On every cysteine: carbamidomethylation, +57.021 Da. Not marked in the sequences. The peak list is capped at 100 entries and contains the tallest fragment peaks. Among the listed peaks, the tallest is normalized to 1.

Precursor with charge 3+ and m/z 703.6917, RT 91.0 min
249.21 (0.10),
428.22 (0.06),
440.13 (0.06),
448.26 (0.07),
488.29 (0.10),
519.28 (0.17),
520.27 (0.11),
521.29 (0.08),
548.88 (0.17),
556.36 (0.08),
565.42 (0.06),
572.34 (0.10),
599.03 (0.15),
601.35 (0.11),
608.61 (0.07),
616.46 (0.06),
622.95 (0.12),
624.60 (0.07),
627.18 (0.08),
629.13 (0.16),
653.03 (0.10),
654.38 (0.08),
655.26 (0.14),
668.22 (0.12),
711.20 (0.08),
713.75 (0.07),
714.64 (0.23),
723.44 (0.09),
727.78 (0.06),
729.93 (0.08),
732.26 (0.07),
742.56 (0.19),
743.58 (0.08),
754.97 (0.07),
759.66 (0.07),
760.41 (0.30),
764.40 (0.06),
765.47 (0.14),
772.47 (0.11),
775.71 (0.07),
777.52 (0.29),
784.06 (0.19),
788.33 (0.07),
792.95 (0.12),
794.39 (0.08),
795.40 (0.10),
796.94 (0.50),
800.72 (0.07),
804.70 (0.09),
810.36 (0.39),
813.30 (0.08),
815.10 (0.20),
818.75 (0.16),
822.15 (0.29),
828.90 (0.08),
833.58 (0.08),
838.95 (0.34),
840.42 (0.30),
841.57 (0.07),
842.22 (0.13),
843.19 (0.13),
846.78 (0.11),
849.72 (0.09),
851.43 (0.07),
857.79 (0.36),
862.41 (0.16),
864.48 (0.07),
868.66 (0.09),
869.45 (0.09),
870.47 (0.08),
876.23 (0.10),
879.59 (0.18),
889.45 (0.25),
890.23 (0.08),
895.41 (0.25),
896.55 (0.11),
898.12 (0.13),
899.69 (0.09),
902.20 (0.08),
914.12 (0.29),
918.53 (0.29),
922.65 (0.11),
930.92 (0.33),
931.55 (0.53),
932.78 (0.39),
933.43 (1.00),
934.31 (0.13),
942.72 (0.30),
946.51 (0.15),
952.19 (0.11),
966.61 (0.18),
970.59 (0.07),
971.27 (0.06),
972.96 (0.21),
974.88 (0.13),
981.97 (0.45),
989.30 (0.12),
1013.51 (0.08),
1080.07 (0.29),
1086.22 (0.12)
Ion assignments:
981.97,b18^2+
857.79,b16^2+
930.92,b17^2+
822.15,b15^2+
895.41,y8-H2O
599.03,b11^2+
655.26,b6
772.47,b14^2+
896.55,y8-H2O isotope
249.21,y2
849.72,y15^2+
727.78,y13^2+
First choice: IIANDQGNRITPSYVAFTE 0.90
Formula: C93H145N25O31 | Intensity explained: 16% | Backbone bonds with an ion: 8 of 18 | Protein: Endoplasmic reticulum chaperone BiP (bip1, P36604) | Taxon: Schizosaccharomyces pombe

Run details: Sample origin: Schizosaccharomyces pombe OY26. Conditions of this sample: strain: oy26; material: whole cell lysate; extract: in-gel digest with GluC. Digestion protease: Glu-C. The measurements used LTQ Orbitrap Elite as the mass spectrometer and CID for fragmentation. Fragment tolerance: 0.5 m/z.